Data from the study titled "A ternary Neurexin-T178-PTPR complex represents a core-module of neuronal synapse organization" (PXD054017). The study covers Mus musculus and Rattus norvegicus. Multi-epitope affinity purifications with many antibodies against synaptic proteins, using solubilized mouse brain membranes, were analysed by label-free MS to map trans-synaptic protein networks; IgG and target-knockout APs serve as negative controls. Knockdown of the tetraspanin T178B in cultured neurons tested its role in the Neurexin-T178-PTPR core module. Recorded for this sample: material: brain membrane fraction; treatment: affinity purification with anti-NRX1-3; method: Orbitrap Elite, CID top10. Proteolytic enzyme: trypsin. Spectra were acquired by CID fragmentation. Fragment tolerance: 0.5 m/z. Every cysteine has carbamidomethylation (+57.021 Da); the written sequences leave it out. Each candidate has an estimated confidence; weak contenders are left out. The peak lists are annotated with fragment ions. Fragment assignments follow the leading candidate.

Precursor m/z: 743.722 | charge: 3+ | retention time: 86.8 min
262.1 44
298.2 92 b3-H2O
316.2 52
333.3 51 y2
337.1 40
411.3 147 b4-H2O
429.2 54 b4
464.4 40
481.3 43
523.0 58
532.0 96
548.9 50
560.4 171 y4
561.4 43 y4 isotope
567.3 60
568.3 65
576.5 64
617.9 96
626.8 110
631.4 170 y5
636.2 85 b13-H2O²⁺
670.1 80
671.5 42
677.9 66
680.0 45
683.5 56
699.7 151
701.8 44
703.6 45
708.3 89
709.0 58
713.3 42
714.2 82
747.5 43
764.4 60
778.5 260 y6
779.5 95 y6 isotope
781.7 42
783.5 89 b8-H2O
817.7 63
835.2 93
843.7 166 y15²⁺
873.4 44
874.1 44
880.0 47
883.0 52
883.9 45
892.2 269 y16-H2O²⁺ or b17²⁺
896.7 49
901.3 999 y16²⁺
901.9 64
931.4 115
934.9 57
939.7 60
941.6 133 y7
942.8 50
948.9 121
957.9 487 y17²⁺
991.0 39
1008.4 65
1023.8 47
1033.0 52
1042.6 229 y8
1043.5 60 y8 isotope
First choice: (+27.99)-VSTIDGTVITTATYFANLWK, very low, 35% / VS(+27.99)TIDGTVITTATYFANLWK, very low, 35% / VST(+27.99)IDGTVITTATYFANLWK, very low, 15%
Positional isomers that this scan does not fully resolve.
Precursor neutral mass: 2228.144 Da